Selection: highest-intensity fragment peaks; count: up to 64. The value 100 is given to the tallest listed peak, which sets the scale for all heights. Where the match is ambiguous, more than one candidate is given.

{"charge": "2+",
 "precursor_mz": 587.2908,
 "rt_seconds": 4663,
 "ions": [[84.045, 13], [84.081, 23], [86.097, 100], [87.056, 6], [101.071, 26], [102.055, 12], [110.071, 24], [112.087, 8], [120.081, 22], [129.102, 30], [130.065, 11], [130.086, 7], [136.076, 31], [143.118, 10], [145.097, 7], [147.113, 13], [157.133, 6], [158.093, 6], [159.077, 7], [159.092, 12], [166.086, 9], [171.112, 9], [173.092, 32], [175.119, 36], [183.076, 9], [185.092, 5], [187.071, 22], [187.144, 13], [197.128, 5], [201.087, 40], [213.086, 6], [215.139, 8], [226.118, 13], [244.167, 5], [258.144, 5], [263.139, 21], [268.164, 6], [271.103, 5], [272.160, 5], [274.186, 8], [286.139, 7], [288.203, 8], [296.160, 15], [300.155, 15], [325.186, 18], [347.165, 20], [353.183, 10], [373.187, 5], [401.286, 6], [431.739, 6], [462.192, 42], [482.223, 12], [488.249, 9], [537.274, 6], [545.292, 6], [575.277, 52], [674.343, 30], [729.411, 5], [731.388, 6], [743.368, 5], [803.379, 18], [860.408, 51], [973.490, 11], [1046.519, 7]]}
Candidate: EALGEVLN[+0.9840]GDR
Est. probability: 0.99
Next best: nothing close
Elemental formula: C48H80N14O20
Monoisotopic mass: 1172.5673 Da
Error: -0.2 ppm
Intensity explained: 58%
Precursor neutral mass: 1172.567 Da
Peak labels:
Imm-E-18: 84.045
Imm-L/I: 86.097
a1: 102.055
Imm-R-17: 112.087
LG-28 internal: 143.118
y1-17: 158.093
GE-28 internal: 159.077
LG internal: 171.112
a2: 173.092
y1: 175.119
b2-18: 183.076
GE internal: 187.071
b2: 201.087
GEV internal: 286.139
b3-18: 296.160
LGE internal: 300.155
y3: 347.165
b4-18: 353.183
y4: 462.192
b5-18: 482.223
y5: 575.277
y6: 674.343
y7: 803.379
y8: 860.408
y9: 973.490

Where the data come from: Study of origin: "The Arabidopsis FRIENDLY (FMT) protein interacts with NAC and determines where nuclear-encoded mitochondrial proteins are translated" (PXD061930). Sample: Arabidopsis thaliana. Conditions of this sample: material: seedlings; time: 8 days growth, 6 h biotin labelling; medium: liquid medium; extract: streptavidin-purified biotinylated proteins, on-bead trypsin digest. The proteins had been digested by trypsin. MS instrument: Q Exactive Plus.